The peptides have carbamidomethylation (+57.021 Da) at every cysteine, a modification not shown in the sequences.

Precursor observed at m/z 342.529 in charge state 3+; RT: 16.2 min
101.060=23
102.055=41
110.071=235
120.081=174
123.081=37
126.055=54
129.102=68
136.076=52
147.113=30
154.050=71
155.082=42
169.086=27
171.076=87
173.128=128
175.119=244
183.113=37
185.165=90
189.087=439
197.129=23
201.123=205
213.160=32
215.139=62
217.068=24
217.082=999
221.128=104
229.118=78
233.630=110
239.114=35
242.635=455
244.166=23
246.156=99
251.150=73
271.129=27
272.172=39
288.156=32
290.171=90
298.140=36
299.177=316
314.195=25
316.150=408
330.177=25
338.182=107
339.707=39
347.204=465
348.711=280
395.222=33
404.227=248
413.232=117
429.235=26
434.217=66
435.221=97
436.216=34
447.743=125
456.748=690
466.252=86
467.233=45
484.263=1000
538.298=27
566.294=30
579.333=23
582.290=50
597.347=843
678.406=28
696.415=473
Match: ISEVLHTAR [0.99]
Mods: none | Formula: C44H76N14O14 | Matched intensity: 86% | Protein match: Kinase (C0Q91_24805, D6AX13)
Fragment assignments:
101.060=23 <unknown>
102.055=41 <immonium E>
110.071=235 <immonium H>
120.081=174 <unknown>
123.081=37 <unknown>
126.055=54 <unknown>
129.102=68 <unknown>
136.076=52 <unknown>
147.113=30 <unknown>
154.050=71 <unknown>
155.082=42 <unknown>
169.086=27 <unknown>
171.076=87 <unknown>
173.128=128 <a2>
175.119=244 <y1>
183.113=37 <b2-H2O>
185.165=90 <int. VL-CO>
189.087=439 <int. SE-CO>
197.129=23 <unknown>
201.123=205 <b2>
213.160=32 <int. VL>
215.139=62 <unknown>
217.068=24 <unknown>
217.082=999 <int. SE>
221.128=104 <unknown>
229.118=78 <int. EV>
233.630=110 <y4-H2O++>
239.114=35 <int. HT>
242.635=455 <y4++>
244.166=23 <unknown>
246.156=99 <y2>
251.150=73 <int. LH>
271.129=27 <unknown>
272.172=39 <unknown>
288.156=32 <unknown>
290.171=90 <y5-H2O++>
298.140=36 <int. SEV-H2O>
299.177=316 <y5++>
314.195=25 <unknown>
316.150=408 <int. SEV>
330.177=25 <y3-NH3>
338.182=107 <unknown>
339.707=39 <y6-H2O++>
347.204=465 <y3>
348.711=280 <y6++>
395.222=33 <unknown>
404.227=248 <y7-H2O++>
413.232=117 <y7++>
429.235=26 <b4>
434.217=66 <unknown>
435.221=97 <unknown>
436.216=34 <unknown>
447.743=125 <y8-H2O++>
456.748=690 <y8++>
466.252=86 <y4-H2O>
467.233=45 <y4-NH3>
484.263=1000 <y4>
538.298=27 <unknown>
566.294=30 <unknown>
579.333=23 <y5-H2O>
582.290=50 <unknown>
597.347=843 <y5>
678.406=28 <y6-H2O>
696.415=473 <y6>

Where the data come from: The sample was digested using trypsin. The instrument in this experiment was Orbitrap Exploris 480; ions were fragmented by HCD.